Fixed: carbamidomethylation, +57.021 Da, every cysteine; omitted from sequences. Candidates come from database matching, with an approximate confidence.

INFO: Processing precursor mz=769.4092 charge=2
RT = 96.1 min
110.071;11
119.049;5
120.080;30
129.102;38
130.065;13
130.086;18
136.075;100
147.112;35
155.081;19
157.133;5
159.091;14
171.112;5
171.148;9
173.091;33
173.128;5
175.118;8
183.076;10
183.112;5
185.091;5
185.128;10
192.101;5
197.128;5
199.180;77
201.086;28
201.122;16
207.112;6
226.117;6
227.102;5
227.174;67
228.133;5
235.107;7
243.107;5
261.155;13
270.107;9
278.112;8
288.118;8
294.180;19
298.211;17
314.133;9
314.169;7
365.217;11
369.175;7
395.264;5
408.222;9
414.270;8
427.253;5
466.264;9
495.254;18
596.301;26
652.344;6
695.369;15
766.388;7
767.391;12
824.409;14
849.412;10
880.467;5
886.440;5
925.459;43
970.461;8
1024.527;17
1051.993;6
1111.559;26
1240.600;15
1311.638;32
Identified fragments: y1+ +K 147.112 | y2+ +N 261.155 | y3+ +F 408.222 | y4+ +S 495.254 | y5+ +T 596.301 | y6+ +V 695.369 | y7+ +E 824.409 | y8+ +T 925.459 | y9+ +V 1024.527 | y10+ +S 1111.559 | y11+ +E 1240.600 | y12+ +A 1311.638 | b2+ +LL 227.174 | b3+ +A 298.211 | b4+ +E 427.253 | y1-H2O+ 129.102 | y1-NH3+ 130.086 | a2+ 199.180 | int(LA-CO) 157.133 | int(AE-CO) 173.091 | int(VT-CO) 173.128 | int(AE-H2O) 183.076 | int(VT-H2O) 183.112 | int(LA) 185.128 | int(AE) 201.086 | int(VT) 201.122 | int(SF-CO) 207.112 | int(SF) 235.107 | int(AES-H2O) 270.107 | int(AES) 288.118 | int(LAE) 314.169 | immonium F 120.080
Matches:
1. LLAESVTEVTSFNK (99%)
Mods: none
Elemental formula: C68H112N16O24
Calculated mass: 1536.8035 Da
Backbone bonds with an ion: 12 of 13
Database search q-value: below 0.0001
From protein: Cytoplasmic dynein 1 heavy chain 1 (DYNC1H1, A0A671V6I0)
Taxon: Sparus aurata
Measured neutral mass: 1536.804 Da

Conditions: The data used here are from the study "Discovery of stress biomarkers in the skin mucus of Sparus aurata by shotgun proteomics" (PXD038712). Organism: Sparus aurata. Sample details: material: skin mucus; treatment: hypoxia. Proteolysis: trypsin. Instrument for these spectra: Q Exactive.